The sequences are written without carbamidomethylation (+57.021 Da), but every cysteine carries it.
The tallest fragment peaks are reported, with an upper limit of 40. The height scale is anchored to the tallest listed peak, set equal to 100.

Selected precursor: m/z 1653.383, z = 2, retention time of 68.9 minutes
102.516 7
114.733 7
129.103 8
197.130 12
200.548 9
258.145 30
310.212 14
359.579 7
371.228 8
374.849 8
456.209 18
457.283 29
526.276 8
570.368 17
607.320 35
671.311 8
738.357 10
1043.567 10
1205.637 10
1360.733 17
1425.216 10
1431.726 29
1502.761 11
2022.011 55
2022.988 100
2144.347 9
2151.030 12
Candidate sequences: {"SAVLSEPVLFLKPSTAYAPEGSPILMPAYTR": "90%"}
Modified residues: none | Theoretical neutral mass: 3304.7417 Da | Explained intensity: 48% | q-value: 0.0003 | Taxon: Homo sapiens | Precursor neutral mass: 3304.751 Da
Fragment assignments: 2022.011 -> y19 | 607.320 -> y5 | 258.145 -> b3 | 1431.726 -> y13 | 457.283 -> int. PVLF | 310.212 -> int. PVL | 1502.761 -> y14 | 1043.567 -> b10 | 1205.637 -> y11 | 738.357 -> y6 | 371.228 -> b4

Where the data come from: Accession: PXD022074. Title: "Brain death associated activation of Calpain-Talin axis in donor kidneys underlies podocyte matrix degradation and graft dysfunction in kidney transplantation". Origin (species): Homo sapiens. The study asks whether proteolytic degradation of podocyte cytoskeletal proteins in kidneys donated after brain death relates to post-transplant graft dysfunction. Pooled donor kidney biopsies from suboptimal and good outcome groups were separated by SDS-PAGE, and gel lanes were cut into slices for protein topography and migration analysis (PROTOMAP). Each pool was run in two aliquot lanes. Digestion protease: trypsin. Spectrometer: Q Exactive HF.